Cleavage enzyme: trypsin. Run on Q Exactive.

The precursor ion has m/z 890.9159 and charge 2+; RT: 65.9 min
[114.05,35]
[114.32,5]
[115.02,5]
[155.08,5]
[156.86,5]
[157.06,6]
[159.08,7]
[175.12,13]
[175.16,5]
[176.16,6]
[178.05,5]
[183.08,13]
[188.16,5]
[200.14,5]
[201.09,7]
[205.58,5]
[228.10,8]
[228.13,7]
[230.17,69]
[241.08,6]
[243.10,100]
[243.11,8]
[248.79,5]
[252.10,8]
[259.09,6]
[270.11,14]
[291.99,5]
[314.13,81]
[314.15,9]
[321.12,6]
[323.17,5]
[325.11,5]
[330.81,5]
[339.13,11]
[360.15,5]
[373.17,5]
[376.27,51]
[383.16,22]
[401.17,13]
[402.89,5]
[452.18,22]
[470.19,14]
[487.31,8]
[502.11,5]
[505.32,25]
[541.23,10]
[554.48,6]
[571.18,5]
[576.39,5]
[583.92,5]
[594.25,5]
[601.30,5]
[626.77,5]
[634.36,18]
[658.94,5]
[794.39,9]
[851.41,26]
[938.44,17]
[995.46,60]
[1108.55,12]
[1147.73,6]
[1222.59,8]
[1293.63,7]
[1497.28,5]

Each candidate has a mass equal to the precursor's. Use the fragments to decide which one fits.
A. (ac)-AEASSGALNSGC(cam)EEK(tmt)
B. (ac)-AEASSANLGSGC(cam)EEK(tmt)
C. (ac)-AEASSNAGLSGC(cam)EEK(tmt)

The answer is B. The counts of b and y ions that match are 11 for A, 14 for B and 12 for C.

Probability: 0.99
Fragment ions:
  114.05 b1
  159.08 AS internal
  183.08 EA-H2O internal
  200.14 NL-CO internal
  201.09 EA internal
  228.13 NL internal
  230.17 cleaved tag
  241.08 EE-H2O internal
  243.10 b2
  259.09 EE internal
  314.13 b3
  360.15 SSAN internal
  373.17 a4
  376.27 y1
  383.16 b4-H2O
  401.17 b4
  470.19 b5-H2O
  487.31 y2-H2O
  505.32 y2
  541.23 b6-H2O
  634.36 y3
  794.39 y4
  851.41 y5
  938.44 y6
  995.46 y7
  1108.55 y8
  1222.59 y9
  1293.63 y10